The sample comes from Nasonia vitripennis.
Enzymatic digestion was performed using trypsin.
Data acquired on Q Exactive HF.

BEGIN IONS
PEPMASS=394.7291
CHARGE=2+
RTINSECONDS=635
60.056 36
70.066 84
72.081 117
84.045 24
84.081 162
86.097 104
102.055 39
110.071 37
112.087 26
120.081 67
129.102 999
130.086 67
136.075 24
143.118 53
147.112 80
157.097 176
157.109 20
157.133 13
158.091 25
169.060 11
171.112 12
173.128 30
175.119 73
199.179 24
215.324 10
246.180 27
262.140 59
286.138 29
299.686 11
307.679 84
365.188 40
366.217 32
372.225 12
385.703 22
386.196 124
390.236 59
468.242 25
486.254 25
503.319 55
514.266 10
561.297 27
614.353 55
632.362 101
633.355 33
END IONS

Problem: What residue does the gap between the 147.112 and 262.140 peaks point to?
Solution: Gap: 115.028 | Match: aspartate (D) | Residue mass: 115.027

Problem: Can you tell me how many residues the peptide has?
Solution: It has 7 residues.

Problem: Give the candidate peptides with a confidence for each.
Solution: GVELKDK [99%]

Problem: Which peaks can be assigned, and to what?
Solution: imm(V) (72.08); imm(E-H2O) (84.05); imm(K-NH3) (84.08); imm(L/I) (86.10); imm(E) (102.06); a(2) (129.10); y(1)-NH3 (130.09); y(1) (147.11); b(2) (157.10); y(2) (262.14); b(3) (286.14); y(5)-H2O(2+) (307.68); y(6)(2+) (366.22); y(3)-H2O (372.23); y(3) (390.24); int(ELKD) (486.25); y(4) (503.32); y(5)-H2O (614.35); y(5) (632.36)

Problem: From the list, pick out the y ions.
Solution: y1, y2, y3, y4, y5 and y6.

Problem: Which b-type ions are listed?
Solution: b2 and b3.

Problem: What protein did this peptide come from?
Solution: Heat shock protein 60 (100114031, A0A7M7G1E7), residues 80 to 86.